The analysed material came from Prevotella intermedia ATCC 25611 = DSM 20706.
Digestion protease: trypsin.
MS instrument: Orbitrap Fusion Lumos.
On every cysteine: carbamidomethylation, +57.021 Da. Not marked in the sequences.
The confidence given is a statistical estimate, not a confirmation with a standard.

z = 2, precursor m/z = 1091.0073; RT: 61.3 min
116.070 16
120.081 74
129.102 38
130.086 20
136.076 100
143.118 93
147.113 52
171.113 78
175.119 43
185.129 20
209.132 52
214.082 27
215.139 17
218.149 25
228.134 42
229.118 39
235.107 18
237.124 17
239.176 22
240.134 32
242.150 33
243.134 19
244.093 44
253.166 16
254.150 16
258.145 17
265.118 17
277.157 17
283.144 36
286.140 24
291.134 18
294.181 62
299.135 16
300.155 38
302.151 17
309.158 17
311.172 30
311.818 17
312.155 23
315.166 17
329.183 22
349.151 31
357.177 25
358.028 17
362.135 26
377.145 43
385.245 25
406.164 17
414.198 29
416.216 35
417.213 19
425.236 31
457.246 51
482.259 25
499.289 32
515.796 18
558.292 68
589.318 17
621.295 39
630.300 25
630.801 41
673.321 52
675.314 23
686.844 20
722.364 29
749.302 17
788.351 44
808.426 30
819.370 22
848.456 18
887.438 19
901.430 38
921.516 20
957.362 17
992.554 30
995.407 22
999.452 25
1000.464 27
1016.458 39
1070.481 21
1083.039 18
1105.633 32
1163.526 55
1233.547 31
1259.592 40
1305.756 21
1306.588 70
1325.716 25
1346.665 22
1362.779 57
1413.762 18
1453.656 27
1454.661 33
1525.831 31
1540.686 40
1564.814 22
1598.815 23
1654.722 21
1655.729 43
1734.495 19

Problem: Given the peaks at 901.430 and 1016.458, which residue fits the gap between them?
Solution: Subtraction gives 115.028, which matches the residue mass of aspartate (D) (115.027).

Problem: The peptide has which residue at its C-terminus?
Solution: K (lysine).

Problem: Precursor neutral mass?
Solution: First m/z − 1.00728, then × 2: 2180.000 Da.

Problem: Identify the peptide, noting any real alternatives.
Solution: {"GLADGLNSFE[+14.0157]FDLDDTYFK": 0.90}

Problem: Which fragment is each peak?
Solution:
* 147.11 = y1
* 294.18 = y2
* 457.25 = y3
* 558.29 = y4
* 673.32 = y5
* 788.35 = y6
* 901.43 = y7
* 1016.46 = y8
* 1163.53 = y9
* 1306.59 = y10
* 1453.66 = y11
* 1540.69 = y12
* 1654.72 = y13
* 171.11 = b2
* 242.15 = b3
* 357.18 = b4
* 414.20 = b5
* 129.10 = y1-H2O
* 130.09 = y1-NH3
* 277.16 = y2-NH3
* 1000.46 = b10-H2O
* 143.12 = a2
* 329.18 = a4
* 244.09 = internal ADG
* 286.14 = internal DGL
* 300.16 = internal LAD
* 315.17 = internal LNS
* 349.15 = internal NSF
* 406.16 = internal E[+14.0157]FD
* 120.08 = imm F
* 136.08 = imm Y
* 1454.66 = y11 13C

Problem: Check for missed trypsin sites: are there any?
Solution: No.

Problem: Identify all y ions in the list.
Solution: y1, y2, y3, y4, y5, y6, y7, y8, y9, y10, y11, y12 and y13.